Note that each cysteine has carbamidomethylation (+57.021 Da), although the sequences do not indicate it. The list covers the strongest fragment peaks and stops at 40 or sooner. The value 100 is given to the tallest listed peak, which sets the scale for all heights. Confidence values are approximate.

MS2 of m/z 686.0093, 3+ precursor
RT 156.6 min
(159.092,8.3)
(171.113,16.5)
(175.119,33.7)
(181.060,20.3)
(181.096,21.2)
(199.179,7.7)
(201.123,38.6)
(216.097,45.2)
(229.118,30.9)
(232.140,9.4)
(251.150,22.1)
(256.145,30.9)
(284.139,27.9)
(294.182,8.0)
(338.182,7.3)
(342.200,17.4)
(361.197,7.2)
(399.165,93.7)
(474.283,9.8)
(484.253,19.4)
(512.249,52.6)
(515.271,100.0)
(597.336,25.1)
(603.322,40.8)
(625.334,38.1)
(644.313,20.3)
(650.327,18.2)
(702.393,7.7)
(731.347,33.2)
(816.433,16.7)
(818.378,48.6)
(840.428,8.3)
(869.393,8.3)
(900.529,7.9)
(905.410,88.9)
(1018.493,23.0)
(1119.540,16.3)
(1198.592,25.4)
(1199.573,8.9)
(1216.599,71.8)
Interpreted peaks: 175.119 y1, 232.140 y2, 515.271 y4, 644.313 y5, 731.347 y6, 818.378 y7, 905.410 y8, 1018.493 y9, 1119.540 y10, 1216.599 y11, 216.097 b2, 840.428 b7, 1198.592 y11-H2O, 1199.573 y11-NH3, 201.123 internal LS, 229.118 internal DL, 256.145 internal PW-CO, 284.139 internal PW, 342.200 internal DLL, 399.165 internal PWD, 512.249 internal PWDL, 625.334 internal PWDLL, 159.092 W immonium
Top candidate: SQPWDLLPTLSSSEPWGR
Probability: 99%
Modifications: none | Chemical formula: C93H138N24O29 | Calculated mass: 2055.0062 Da | Protein match: Epsin-3 (Epn3, Q91W69) | Position in protein: 352-369 | Residues the ladder does not order: S1-Q2, P3-L7, P15-W16

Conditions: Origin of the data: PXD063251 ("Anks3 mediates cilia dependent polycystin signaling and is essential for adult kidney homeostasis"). The specimen is from Mus musculus. Experimental condition: strain: Pkd1 flox/flox; Pax8rtTA; TetOCre; material: primary kidney cell culture; extract: anti-Anks3 immunoprecipitate, 75 kDa gel band. Proteins were subjected to digestion with trypsin. MS instrument: Q Exactive Plus.